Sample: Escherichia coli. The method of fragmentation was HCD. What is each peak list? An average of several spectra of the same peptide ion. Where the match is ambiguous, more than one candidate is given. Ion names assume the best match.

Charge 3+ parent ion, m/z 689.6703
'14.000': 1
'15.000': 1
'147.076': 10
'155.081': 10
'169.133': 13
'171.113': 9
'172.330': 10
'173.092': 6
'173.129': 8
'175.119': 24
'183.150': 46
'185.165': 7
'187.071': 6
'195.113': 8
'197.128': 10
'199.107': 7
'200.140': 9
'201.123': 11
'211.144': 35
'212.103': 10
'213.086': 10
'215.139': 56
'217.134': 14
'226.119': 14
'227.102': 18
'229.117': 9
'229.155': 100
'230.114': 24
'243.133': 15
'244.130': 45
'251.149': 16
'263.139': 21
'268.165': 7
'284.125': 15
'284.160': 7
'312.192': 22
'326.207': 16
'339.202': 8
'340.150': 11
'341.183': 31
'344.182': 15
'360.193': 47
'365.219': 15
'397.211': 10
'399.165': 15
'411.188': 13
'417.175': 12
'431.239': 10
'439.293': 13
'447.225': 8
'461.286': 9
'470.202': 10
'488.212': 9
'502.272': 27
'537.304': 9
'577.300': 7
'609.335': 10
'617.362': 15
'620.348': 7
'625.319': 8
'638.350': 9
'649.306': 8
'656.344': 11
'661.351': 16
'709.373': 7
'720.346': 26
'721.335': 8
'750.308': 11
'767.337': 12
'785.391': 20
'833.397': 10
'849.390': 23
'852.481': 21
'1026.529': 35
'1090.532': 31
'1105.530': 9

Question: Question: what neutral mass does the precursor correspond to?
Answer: A neutral mass of 2065.989 Da follows from (m/z − 1.00728) × 3.

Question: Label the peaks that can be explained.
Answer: 175.12: y1 +R, 431.24: y3 +QQ, 502.27: y4 +A, 649.31: y5 +M(+15.99), 720.35: y6 +A, 849.39: y7 +E, 1090.53: y10 +GAL, 187.07: b2 +EG, 767.34: b7, 1105.53: b11, 656.34: y6-64, 785.39: y7-64, 1026.53: y10-64, 417.18: b4-18, 488.21: b5-18, 750.31: b7-17

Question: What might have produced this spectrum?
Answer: EGFTAFNPIGALEAM(+15.99)AQQR
Match probability: 0.99

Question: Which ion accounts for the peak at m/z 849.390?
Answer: That peak, m/z 849.390, is y7: the last 7 residues (EAMAQQR), charge 1+.

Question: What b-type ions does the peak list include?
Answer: b2, b7 and b11.